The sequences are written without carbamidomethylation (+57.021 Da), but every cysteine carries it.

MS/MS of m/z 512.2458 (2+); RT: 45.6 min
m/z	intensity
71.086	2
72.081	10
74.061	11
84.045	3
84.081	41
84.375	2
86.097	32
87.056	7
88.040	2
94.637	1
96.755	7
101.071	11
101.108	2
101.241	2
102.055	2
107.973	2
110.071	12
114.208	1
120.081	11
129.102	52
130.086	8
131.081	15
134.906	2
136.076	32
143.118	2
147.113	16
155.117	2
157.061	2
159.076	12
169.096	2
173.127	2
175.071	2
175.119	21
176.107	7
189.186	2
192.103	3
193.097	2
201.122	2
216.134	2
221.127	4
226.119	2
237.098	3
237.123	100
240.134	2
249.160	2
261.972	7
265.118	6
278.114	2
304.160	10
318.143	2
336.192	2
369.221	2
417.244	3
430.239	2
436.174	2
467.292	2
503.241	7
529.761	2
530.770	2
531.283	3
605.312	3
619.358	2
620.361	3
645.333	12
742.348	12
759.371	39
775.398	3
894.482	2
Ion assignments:
  175.119 y1 +R
  304.160 y2 +E
  417.244 y3 +L
  531.283 y4 +N
  645.333 y5 +N
  759.371 y6 +N
  265.118 b2 +TY
  742.348 y6-NH3
  74.061 a1
  237.123 a2
  503.241 p-H2O²⁺
  278.114 YN internal
  84.045 immonium E-H2O
  86.097 immonium L/I
  87.056 immonium N
  102.055 immonium E
  136.076 immonium Y
Peptide: TYNNNLER
Probability correct: 0.99
Modified residues: none
Molecular formula: C42H66N14O16
Error: -1.0 ppm
Backbone bonds with an ion: 6 of 7
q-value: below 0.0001
Observed mass: 1022.477 Da
Residues the ladder does not order: T1-Y2

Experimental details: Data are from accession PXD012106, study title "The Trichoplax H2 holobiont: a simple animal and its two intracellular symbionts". The analysed material came from Trichoplax sp. H2. Experimental condition: material: whole animals. The protease used was trypsin. Mass spectrometer: Q Exactive. Fragmentation method: HCD.